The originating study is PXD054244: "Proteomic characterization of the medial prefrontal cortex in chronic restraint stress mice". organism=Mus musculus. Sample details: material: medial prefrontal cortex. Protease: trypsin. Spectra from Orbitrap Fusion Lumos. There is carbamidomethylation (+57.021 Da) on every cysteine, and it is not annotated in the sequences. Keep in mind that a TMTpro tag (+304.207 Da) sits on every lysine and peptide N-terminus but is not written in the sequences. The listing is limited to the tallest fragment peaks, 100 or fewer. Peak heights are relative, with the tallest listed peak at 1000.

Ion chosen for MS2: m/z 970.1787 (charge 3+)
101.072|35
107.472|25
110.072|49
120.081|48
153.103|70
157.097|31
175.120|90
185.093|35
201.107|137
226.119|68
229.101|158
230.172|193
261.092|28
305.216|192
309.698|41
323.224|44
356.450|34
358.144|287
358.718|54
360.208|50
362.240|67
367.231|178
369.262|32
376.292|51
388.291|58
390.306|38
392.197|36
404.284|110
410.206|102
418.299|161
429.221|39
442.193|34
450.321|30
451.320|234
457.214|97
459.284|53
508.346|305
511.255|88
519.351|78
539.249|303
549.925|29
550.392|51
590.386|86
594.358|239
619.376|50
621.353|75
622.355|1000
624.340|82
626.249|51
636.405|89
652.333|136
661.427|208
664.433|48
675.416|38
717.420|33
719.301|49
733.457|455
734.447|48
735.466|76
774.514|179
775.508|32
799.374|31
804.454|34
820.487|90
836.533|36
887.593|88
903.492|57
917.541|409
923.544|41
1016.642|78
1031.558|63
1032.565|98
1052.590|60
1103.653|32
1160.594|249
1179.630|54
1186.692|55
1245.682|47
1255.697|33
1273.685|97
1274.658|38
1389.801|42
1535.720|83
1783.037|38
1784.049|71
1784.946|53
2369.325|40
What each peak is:
y1 451.320
y2 508.346
y3 636.405
y4 733.457
y4 2+ 367.231
y5 820.487
y6 917.541
y7 1032.565
y8 1179.630
b1 362.240
b2 459.284
b3 622.355
b6 903.492
b7 1031.558
b8 1160.594
b9 1273.685
y3-NH3 619.376
y4-NH3 2+ 358.718
a3 594.358
a9 1245.682
PS-CO internal 157.097
PS internal 185.093
PM-CO internal 201.107
PQ internal 226.119
PM internal 229.101
ME internal 261.092
PME internal 358.144
PPSQ internal 410.206
PSQE internal 442.193
PMEV internal 457.214
PPSQE internal 539.249
PPSQEI internal 652.333
imm. Q 101.072
imm. F 120.081
cleaved tag 305.216
Proposed sequence: GPYPPSQEIPMEVFDPSPQGK
Assignment confidence: 0.99
Modified residues: only the fixed ones
Error: +5.8 ppm
Observed mass: 2907.514 Da
Probably co-isolated: LTAALLESTANVK [z=2] - b2 519.351, y2 550.392, b3 590.386, b4 661.427, y3 664.433, y4 735.466, b6 887.593, b7 1016.642, y7 1052.590, b11 1389.801